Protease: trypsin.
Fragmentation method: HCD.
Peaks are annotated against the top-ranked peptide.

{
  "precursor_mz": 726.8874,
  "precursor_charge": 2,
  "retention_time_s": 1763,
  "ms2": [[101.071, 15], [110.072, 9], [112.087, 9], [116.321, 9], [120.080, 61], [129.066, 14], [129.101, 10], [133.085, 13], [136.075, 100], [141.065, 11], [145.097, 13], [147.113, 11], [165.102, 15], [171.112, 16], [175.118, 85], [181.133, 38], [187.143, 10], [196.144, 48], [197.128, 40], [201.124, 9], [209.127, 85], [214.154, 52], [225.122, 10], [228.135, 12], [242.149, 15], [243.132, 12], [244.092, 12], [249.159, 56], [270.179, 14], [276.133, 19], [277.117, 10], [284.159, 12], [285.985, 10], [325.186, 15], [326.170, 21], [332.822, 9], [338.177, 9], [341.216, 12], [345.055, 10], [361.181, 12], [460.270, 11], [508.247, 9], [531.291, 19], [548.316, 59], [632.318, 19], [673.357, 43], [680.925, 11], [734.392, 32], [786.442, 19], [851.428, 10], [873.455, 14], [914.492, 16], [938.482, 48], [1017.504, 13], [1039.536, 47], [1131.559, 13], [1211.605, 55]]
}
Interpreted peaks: y1 at 175.118, y2 at 338.177, y4 at 548.316, y5 at 734.392, y7 at 938.482, y8 at 1039.536, y10 at 1211.605, b2 at 242.149, y4-NH3 at 531.291, b2-NH3 at 225.122, b3-H2O at 325.186, b3-NH3 at 326.170, a1 at 101.071, a2 at 214.154, imm R-NH3 at 112.087, imm F at 120.080, imm Y at 136.075
ID: QLTATGFWPLYR (prob. 0.99)
PTMs: none
Calculated monoisotopic mass: 1451.7561 Da
Mass error: +2.8 ppm
Matched intensity: 47%
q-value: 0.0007